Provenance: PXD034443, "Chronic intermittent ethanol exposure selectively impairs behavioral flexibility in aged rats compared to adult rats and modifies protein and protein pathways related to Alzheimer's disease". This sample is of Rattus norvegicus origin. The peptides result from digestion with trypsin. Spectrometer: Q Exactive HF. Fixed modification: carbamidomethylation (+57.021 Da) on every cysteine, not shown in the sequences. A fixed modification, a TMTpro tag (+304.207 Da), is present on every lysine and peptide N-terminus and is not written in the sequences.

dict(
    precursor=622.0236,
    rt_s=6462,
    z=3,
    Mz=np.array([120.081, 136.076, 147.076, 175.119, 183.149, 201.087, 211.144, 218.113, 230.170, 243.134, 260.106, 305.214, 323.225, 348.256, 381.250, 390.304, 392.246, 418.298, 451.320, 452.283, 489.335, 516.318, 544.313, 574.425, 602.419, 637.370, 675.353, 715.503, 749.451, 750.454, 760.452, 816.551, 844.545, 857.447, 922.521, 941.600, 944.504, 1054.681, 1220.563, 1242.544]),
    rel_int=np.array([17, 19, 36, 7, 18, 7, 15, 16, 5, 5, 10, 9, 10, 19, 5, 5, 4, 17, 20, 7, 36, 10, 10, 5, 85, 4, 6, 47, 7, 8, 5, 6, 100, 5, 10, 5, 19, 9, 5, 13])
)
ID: IALLEPLLGYMQAQ
Estimated confidence: 99%
Modified residues: only the fixed ones
Formula: C80[13C]7H143N17[15N]2O23S
Error: -0.6 ppm
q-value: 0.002
Taxon: Rattus norvegicus
Precursor neutral mass: 1863.049 Da
Fragment annotation:
147.076: y_1
218.113: y_2
418.298: b_1
489.335: b_2
602.419: b_3
715.503: b_4
844.545: b_5
941.600: b_6
1054.681: b_7
201.087: y_2-NH3
390.304: a_1
574.425: a_3
816.551: a_5
183.149: internal PL-CO
211.144: internal PL
243.134: internal LE
260.106: internal MQ
381.250: internal PLLG
544.313: internal PLLGY
675.353: internal PLLGYM
136.076: Y immonium
305.214: cleaved tag